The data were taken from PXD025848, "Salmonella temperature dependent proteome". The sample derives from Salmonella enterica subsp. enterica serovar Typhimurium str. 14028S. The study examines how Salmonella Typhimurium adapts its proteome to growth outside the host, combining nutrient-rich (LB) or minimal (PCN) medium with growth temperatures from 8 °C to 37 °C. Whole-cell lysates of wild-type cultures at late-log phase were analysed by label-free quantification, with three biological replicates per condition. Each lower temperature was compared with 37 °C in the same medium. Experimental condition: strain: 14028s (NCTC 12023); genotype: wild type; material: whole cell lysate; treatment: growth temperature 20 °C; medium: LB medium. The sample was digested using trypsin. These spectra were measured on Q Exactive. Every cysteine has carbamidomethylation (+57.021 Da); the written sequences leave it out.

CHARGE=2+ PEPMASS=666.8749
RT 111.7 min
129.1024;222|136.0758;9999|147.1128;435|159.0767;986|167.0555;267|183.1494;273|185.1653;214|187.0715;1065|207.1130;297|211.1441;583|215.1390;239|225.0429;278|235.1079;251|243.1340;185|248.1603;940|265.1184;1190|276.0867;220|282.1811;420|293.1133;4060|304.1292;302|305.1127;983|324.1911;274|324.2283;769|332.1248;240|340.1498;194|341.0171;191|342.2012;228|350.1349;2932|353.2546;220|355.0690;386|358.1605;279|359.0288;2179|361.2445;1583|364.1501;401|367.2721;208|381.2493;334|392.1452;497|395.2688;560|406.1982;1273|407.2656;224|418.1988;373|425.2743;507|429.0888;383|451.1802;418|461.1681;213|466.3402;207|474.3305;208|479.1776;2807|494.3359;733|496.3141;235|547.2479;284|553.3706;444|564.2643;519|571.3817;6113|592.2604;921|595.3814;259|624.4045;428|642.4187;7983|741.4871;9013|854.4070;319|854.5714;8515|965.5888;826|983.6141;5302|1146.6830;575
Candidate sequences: {"DAYELVAPILTK": "50%", "DAYELVAPLLTK": "50%"}
Mass alone cannot separate the I and L versions.
Neutral mass: 1331.735 Da
Peak assignments (top candidate):
129.1024;222 <y1-H2O>|136.0758;9999 <imm(Y)>|147.1128;435 <y1>|159.0767;986 <a2>|167.0555;267 <?>|183.1494;273 <internal PI-CO>|185.1653;214 <?>|187.0715;1065 <b2>|207.1130;297 <internal AY-CO>|211.1441;583 <internal PI>|215.1390;239 <internal LT>|225.0429;278 <?>|235.1079;251 <internal AY>|243.1340;185 <internal EL>|248.1603;940 <y2>|265.1184;1190 <internal YE-CO>|276.0867;220 <?>|282.1811;420 <internal API>|293.1133;4060 <internal YE>|304.1292;302 <?>|305.1127;983 <?>|324.1911;274 <internal ELV-H2O>|324.2283;769 <internal PIL>|332.1248;240 <b3-H2O>|340.1498;194 <?>|341.0171;191 <?>|342.2012;228 <internal ELV>|350.1349;2932 <b3>|353.2546;220 <?>|355.0690;386 <?>|358.1605;279 <?>|359.0288;2179 <?>|361.2445;1583 <y3>|364.1501;401 <internal AYE>|367.2721;208 <?>|381.2493;334 <internal LVAP>|392.1452;497 <?>|395.2688;560 <internal APIL>|406.1982;1273 <internal YEL>|407.2656;224 <?>|418.1988;373 <?>|425.2743;507 <internal PILT>|429.0888;383 <?>|451.1802;418 <a4>|461.1681;213 <b4-H2O>|466.3402;207 <?>|474.3305;208 <y4>|479.1776;2807 <b4>|494.3359;733 <?>|496.3141;235 <?>|547.2479;284 <?>|553.3706;444 <y5-H2O>|564.2643;519 <a5>|571.3817;6113 <y5>|592.2604;921 <b5>|595.3814;259 <?>|624.4045;428 <y6-H2O>|642.4187;7983 <y6>|741.4871;9013 <y7>|854.4070;319 <?>|854.5714;8515 <y8>|965.5888;826 <?>|983.6141;5302 <y9>|1146.6830;575 <y10>